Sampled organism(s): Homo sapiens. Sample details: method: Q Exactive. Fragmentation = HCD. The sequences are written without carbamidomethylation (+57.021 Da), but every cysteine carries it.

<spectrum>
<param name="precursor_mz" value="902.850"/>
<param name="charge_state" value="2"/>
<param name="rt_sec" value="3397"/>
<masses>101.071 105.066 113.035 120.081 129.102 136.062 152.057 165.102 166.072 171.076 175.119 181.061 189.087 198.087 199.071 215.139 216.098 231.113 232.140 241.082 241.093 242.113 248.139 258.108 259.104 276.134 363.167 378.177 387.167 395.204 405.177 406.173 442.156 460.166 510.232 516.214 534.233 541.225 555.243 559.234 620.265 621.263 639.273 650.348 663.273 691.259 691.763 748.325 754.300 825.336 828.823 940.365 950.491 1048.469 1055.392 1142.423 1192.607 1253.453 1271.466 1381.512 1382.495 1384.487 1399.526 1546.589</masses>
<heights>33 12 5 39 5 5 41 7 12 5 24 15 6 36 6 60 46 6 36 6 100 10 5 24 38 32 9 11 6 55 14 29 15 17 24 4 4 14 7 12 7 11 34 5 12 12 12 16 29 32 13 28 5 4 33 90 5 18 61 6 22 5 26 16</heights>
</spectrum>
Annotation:
y1 +R 175.119
y2 +G 232.140
y3 +Y 395.204
y4 +D 510.232
y5 +E 639.273
y6 +D 754.300
y7 +A 825.336
y8 +D 940.365
y9 +D 1055.392
y10 +S 1142.423
y11 +E 1271.466
y12 +Q 1399.526
y13 +F 1546.589
b2 +(carb)-SQ 259.104
b3 +F 406.173
b4 +Q 534.233
b5 +E 663.273
y5-H2O 621.263
y11-H2O 1253.453
y12-H2O 1381.512
y12-NH3 1382.495
y12-H2O++ 691.259
y14-H2O++ 828.823
b2-H2O 241.093
a3 378.177
internal QF-CO 248.139
internal QE 258.108
internal QF 276.134
internal FQE-H2O 387.167
internal FQE 405.177
internal QESD 460.166
immonium Q 101.071
immonium F 120.081
y12-H2O++ isotope 691.763
Peptide call: (carb)-SQFQESDDADEDYGR (confidence 0.99)
Modifications: carbamylation on the N-terminus
Calculated monoisotopic mass: 1803.6820 Da
Explained intensity: 71%
Bonds covered: 13 of 14
Source protein: Nuclear ubiquitous casein and cyclin-dependent kinase substrate 1 (NUCKS1, Q9H1E3)
Protein positions: 14-28
Taxon: Homo sapiens
Measured neutral mass: 1803.685 Da
Order not fixed by the main ion series: S1-Q2